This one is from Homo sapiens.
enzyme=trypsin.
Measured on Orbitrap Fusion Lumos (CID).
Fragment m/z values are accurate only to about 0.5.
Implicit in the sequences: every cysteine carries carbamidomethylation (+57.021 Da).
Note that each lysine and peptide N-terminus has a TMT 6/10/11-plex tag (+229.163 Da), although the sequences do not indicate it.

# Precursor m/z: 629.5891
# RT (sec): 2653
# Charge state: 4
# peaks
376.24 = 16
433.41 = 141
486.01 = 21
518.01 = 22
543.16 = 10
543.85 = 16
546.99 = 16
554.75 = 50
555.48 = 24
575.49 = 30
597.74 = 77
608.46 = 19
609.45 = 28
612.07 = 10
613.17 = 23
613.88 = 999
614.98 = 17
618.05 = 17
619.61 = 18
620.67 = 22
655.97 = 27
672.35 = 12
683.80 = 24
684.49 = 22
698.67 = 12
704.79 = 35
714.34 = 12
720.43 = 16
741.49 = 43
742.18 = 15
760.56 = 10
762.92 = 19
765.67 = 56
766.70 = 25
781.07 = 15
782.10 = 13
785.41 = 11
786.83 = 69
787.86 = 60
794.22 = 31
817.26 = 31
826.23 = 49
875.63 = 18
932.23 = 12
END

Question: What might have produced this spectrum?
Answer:
#1 YKDQDEEDRELIM(+15.99)K (confidence 98%)

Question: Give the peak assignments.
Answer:
ion	m/z
y6++	518.01
y7++	575.49
b3++	433.41
b7++	683.80
b8++	741.49

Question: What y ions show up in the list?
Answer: y6 and y7.

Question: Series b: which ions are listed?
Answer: b3, b7 and b8.

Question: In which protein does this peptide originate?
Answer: Ribosome quality control complex subunit NEMF (NEMF, O60524), residues 883 to 896.